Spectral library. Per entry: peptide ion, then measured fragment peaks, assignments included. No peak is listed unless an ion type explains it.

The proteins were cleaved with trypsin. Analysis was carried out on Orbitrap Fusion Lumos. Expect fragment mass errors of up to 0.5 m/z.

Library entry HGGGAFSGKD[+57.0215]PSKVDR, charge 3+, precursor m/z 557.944
175.21  10 [y1]
195.10  8 [b2]
351.37  13 [y6++]
437.31  15 [y7++]
477.40  31 [b10-H2O++]
486.32  46 [b10++]
492.37  9 [y8-H2O++]
501.47  10 [y8++]
527.20  19 [b6]
552.26  55 [prec-H2O+++]
573.39  7 [y10++]
604.29  13 [y5]
647.06  10 [y11++]
671.26  19 [b8]
701.44  82 [y6]
739.54  28 [y14++]
749.55  27 [b15++]
768.10  100 [y15++]
799.45  15 [b9]
873.44  53 [y7]
Posterior probability: 0.90